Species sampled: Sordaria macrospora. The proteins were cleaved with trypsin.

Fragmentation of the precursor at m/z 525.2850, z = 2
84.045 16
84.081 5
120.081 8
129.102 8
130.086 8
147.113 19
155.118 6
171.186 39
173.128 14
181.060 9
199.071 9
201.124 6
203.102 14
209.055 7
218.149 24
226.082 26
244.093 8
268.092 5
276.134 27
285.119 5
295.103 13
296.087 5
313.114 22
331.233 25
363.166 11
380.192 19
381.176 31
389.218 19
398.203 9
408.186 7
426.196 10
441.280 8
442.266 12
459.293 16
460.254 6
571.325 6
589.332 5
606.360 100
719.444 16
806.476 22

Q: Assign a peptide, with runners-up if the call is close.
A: ENSIFQLAK
Conf.: 99%
Not ruled out: none close

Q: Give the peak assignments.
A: 147.113 (y1 +K); 218.149 (y2 +A); 331.233 (y3 +L); 459.293 (y4 +Q); 606.360 (y5 +F); 719.444 (y6 +I); 806.476 (y7 +S); 244.093 (b2 +EN); 129.102 (y1-H2O); 130.086 (y1-NH3); 201.124 (y2-NH3); 441.280 (y4-H2O); 442.266 (y4-NH3); 589.332 (y5-NH3); 226.082 (b2-H2O); 313.114 (b3-H2O); 426.196 (b4-H2O); 276.134 (int FQ); 389.218 (int IFQ); 460.254 (int FQLA); 84.045 (E-H2O immonium); 84.081 (K-NH3 immonium); 120.081 (F immonium)

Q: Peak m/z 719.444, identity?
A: At m/z 719.444 the ion is y6, which denotes the last 6 residues (IFQLAK), charge 1+.

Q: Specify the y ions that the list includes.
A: y1, y2, y3, y4, y5, y6 and y7.

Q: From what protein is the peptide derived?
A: Amine oxidase domain-containing protein (SMACR_05552, A0A8S9A1N6), residues 127 to 135.

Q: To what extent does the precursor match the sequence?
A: Error +0.1 ppm vs. calculated m/z 525.2849.